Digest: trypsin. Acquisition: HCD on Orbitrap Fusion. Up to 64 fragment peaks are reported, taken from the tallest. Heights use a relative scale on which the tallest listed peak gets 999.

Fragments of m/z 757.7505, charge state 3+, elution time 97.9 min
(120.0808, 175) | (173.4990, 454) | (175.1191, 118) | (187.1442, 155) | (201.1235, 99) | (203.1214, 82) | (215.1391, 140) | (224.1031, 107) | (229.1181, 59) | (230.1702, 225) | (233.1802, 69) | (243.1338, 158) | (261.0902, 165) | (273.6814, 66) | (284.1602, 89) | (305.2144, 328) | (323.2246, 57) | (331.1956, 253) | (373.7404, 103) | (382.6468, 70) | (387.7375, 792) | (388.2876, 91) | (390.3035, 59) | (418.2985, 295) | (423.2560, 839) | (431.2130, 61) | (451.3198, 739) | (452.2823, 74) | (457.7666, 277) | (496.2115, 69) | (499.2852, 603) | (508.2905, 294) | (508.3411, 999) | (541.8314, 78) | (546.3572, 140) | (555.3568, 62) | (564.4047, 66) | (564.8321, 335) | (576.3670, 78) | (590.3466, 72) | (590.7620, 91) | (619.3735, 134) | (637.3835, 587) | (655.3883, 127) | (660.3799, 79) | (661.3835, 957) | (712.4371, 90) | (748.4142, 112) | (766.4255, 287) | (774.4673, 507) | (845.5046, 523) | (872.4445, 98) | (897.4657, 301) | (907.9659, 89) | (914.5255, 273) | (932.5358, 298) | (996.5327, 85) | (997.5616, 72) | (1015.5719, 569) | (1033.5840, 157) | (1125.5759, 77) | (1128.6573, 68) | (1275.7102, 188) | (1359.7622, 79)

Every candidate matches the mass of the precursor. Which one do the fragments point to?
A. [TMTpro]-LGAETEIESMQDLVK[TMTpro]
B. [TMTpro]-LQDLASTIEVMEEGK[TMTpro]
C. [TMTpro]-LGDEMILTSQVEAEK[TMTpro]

Final answer: B, [TMTpro]-LQDLASTIEVMEEGK[TMTpro]. Count the b and y ions that match: 4 for A, 15 for B and 3 for C.

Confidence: 99%
Peak annotations: [(451.32, "y1"), (508.34, "y2"), (637.38, "y3"), (766.43, "y4"), (897.47, "y5"), (996.53, "y6"), (1125.58, "y7"), (418.30, "b1"), (546.36, "b2"), (661.38, "b3"), (774.47, "b4"), (845.50, "b5"), (932.54, "b6"), (1033.58, "b7"), (1275.71, "b9"), (619.37, "y3-H2O"), (748.41, "y4-H2O"), (914.53, "b6-H2O"), (1015.57, "b7-H2O"), (1128.66, "b8-H2O"), (390.30, "a1"), (187.14, "internal-TI-CO"), (201.12, "internal-DL-CO"), (215.14, "internal-TI"), (229.12, "internal-DL"), (243.13, "internal-IE"), (261.09, "internal-ME"), (431.21, "internal-STIE"), (305.21, "whole tag")]